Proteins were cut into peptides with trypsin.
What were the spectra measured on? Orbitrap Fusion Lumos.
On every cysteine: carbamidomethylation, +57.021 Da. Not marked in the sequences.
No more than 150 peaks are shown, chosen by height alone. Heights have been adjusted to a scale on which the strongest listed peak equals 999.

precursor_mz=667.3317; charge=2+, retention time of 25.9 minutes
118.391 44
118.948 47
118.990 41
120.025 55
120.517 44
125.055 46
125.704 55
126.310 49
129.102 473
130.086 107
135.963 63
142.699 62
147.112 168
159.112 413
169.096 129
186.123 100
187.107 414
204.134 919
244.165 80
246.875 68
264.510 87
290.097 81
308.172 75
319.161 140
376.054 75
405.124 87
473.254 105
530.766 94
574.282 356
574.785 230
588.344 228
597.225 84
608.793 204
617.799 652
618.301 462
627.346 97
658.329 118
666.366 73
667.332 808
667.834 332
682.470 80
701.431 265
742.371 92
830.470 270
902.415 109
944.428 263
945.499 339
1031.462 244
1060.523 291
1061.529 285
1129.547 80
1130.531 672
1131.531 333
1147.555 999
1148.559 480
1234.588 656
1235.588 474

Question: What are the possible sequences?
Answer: VSSDDEIRIDGK
Assignment confidence: 99%

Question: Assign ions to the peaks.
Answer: [(147.112, "y1+ +K"), (204.134, "y2+ +G"), (319.161, "y3+ +D"), (588.344, "y5+ +RI"), (701.431, "y6+ +I"), (830.470, "y7+ +E"), (945.499, "y8+ +D"), (473.254, "y8++"), (1060.523, "y9+ +D"), (530.766, "y9++"), (1147.555, "y10+ +S"), (574.282, "y10++"), (1234.588, "y11+ +S"), (617.799, "y11++"), (187.107, "b2+ +VS"), (902.415, "b8+"), (1130.531, "b10+ +ID"), (129.102, "y1-H2O+"), (130.086, "y1-NH3+"), (186.123, "y2-H2O+"), (1129.547, "y10-H2O+"), (608.793, "y11-H2O++"), (169.096, "b2-H2O+"), (159.112, "a2+"), (658.329, "precursor-H2O++"), (667.332, "precursor++"), (290.097, "internal SSD"), (405.124, "internal SSDD"), (574.785, "y10++ isotope"), (618.301, "y11++ isotope"), (667.834, "precursor++ isotope"), (1061.529, "y9+ isotope"), (1131.531, "b10+ isotope"), (1148.559, "y10+ isotope"), (1235.588, "y11+ isotope")]